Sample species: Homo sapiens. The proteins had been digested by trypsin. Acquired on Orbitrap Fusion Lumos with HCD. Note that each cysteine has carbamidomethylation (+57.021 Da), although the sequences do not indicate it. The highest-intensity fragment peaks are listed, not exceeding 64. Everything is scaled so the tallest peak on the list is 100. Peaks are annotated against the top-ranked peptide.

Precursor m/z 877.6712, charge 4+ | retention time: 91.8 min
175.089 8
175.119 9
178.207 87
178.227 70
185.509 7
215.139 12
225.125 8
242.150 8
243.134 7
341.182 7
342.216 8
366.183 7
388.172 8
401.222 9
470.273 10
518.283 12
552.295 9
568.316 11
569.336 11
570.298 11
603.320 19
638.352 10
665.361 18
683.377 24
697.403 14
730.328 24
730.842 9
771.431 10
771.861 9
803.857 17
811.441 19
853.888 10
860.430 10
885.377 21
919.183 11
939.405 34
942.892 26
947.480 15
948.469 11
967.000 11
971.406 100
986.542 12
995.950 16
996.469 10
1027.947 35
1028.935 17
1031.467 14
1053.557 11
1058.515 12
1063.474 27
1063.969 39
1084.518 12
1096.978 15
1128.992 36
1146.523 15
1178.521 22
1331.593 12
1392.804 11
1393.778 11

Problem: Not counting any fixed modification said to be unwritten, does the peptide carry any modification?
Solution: Yes, it bears a diglycine remnant of ubiquitin on K8 and oxidation on M17.

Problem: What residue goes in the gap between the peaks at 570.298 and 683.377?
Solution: Difference 113.079, in line with leucine or isoleucine (L/I) (residue mass 113.084).

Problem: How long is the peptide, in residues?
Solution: The peptide has 31 residues.

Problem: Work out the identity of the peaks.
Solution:
m/z 175.119: y(1)
m/z 603.320: y(6)
m/z 947.480: y(9)
m/z 1084.518: y(10)
m/z 1331.593: y(12)
m/z 730.328: y(14)++
m/z 803.857: y(15)++
m/z 885.377: y(16)++
m/z 942.892: y(17)++
m/z 971.406: y(18)++
m/z 1027.947: y(19)++
m/z 1063.474: y(20)++
m/z 1128.992: y(21)++
m/z 1178.521: y(22)++
m/z 243.134: b(2)
m/z 570.298: b(5)
m/z 683.377: b(6)
m/z 811.441: b(7)
m/z 1053.557: b(8)
m/z 939.405: y(18)-CH4SO++
m/z 995.950: y(19)-CH4SO++
m/z 1031.467: y(20)-CH4SO++
m/z 1146.523: y(22)-CH4SO++
m/z 225.125: b(2)-H2O
m/z 665.361: b(6)-H2O
m/z 518.283: b(8)-H2O++
m/z 568.316: b(9)-NH3++
m/z 215.139: a(2)
m/z 242.150: int(QI)
m/z 342.216: int(K[GG]V)
m/z 401.222: int(VVMA)
m/z 470.273: int(QK[GG]V)
m/z 1063.969: y(20)++ isotope

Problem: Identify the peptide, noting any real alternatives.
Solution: ELAQQIQK[GG]VVMALGDYM[Oxidation]GASCHACIGGTNVR, confident, 99%

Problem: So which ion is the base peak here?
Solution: Peak m/z 971.406 -> y(18)++: the last 18 residues (GDYMGASCHACIGGTNVR), charge 2+.

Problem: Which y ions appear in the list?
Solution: y1, y6, y9, y10, y12, y14, y15, y16, y17, y18, y19, y20, y21 and y22.